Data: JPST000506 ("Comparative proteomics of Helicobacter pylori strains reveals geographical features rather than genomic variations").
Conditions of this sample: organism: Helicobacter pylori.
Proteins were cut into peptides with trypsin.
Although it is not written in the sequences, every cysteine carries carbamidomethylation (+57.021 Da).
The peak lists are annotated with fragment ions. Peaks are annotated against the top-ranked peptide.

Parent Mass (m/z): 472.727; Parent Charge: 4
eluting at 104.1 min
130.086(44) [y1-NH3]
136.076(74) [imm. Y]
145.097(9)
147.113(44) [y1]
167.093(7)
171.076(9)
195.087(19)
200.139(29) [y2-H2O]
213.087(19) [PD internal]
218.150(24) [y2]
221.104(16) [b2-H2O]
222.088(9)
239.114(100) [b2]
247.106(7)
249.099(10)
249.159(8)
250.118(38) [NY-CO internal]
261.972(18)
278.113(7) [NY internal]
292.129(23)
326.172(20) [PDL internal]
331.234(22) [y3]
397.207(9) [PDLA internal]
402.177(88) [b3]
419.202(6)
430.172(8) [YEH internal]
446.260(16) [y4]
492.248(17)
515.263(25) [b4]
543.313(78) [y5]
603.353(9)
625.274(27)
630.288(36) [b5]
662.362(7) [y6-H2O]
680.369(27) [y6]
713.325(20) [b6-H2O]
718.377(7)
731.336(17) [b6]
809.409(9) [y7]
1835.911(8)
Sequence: THYIDTANYEHPDLAK, 99%
Modifications: none; Molecular formula: C84H122N22O28; Bonds covered: 12 of 15; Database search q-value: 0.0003